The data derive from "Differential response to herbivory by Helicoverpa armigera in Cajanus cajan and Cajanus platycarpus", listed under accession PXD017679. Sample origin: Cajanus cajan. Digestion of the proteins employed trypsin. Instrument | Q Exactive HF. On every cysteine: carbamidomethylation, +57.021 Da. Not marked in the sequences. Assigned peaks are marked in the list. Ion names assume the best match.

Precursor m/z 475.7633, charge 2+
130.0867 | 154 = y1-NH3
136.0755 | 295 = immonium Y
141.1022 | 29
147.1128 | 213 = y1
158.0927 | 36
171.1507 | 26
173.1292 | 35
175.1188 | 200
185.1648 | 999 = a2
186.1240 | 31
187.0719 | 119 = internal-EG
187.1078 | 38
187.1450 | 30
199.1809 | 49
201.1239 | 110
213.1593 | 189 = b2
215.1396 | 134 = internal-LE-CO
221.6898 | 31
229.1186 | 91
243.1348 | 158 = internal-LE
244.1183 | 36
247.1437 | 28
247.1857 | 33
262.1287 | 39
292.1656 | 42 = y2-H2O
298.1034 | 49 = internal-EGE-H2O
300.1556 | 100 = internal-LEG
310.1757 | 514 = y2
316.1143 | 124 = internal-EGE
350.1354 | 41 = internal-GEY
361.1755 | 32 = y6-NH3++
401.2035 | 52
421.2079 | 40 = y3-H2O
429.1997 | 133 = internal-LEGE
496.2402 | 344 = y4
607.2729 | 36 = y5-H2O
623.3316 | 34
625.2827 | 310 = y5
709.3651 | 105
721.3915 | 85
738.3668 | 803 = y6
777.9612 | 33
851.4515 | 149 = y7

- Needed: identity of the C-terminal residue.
  The residue is lysine (K).

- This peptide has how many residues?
  Number of residues: 8.

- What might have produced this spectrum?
  - VILEGEYK | very high

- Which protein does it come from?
  Extended synaptotagmin-3 (KK1_003578, A0A151SRE3), residues 514 to 521.

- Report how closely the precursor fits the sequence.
  Since the calculated m/z is 475.7633, the error works out to 0.0 ppm.